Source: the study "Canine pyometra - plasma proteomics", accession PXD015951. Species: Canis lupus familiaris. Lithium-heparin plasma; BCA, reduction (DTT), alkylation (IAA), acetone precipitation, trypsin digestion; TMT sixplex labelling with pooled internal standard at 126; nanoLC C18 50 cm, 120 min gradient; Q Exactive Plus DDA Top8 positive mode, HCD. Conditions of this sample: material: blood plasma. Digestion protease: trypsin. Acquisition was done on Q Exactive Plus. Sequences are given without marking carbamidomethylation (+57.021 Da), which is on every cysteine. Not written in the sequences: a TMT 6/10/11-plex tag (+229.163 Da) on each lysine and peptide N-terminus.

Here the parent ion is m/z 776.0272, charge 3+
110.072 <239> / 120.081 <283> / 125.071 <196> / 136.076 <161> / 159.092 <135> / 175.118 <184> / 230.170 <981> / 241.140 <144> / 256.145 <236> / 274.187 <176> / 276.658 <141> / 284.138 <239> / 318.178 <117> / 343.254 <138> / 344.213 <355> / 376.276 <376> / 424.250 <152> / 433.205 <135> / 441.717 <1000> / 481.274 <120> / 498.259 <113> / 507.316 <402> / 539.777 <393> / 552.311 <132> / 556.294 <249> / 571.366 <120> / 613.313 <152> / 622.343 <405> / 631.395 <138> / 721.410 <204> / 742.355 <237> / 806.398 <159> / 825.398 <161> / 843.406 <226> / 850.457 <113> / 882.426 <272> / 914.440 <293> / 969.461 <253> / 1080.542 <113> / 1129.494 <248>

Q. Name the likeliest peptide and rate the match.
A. NPDGETAPWCYTTNSEVR [0.99]

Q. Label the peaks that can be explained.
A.
cleaved tag	230.170
b1	344.213
b7	914.440
y8	969.461
b3	556.294
y9	1129.494
b5	742.355
b6	843.406
y1	175.118
y2	274.187
b6-H2O	825.398
immonium Y	136.076
y7	806.398
b4	613.313
immonium W	159.092
Probably co-isolated: GHGATNDLTFTEEVDMK/3 at m/z 775.06, with y1 376.276, b2 424.250, b3 481.274, y2 507.316, b4 552.311, y3 622.343, y4 721.410, y5 850.457, b7 882.426, y7 1080.542